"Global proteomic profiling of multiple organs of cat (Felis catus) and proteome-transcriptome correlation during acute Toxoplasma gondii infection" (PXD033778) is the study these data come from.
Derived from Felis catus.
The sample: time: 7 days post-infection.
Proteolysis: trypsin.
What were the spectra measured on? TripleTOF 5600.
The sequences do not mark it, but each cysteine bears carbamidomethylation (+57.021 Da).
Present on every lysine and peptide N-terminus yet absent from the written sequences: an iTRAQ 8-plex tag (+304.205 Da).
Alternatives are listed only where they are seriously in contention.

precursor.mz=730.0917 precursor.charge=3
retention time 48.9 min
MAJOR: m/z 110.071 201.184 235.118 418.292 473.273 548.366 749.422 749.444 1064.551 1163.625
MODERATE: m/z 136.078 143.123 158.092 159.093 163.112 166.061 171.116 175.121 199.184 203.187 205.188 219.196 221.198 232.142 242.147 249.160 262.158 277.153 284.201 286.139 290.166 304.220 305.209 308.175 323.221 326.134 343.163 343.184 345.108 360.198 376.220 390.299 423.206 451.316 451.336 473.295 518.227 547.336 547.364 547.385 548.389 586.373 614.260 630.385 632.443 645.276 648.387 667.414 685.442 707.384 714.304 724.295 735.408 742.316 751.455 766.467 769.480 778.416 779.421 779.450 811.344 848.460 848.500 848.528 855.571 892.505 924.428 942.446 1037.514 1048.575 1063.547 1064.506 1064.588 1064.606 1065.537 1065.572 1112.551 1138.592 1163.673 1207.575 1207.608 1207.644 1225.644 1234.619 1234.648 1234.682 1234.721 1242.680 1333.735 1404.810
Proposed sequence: IETMLGDVAVAVHPK
Estimated confidence: 99%
Modifications: only the fixed ones
Chemical formula: C84[13C]14H166N24[15N]2O27S
Theoretical neutral mass: 2187.2547 Da
Precursor error: -0.6 ppm
Share of listed intensity explained: 30%
Bonds covered: 12 of 14
Protein: Valine--tRNA ligase (VARS1, A0ABI7Y7N7)
Location: 539-553
Species: Felis catus
Ions assigned:
451.316 y1
548.366 y2
685.442 y3
418.292 b1
547.336 b2
648.387 b3
779.421 b4
892.505 b5
1064.551 b7
1163.625 b8
1234.682 b9
1333.735 b10
667.414 y3-H2O
630.385 b3-H2O
390.299 a1
242.147 AVA internal
286.139 LGD internal
110.071 Imm-H
305.209 cleaved tag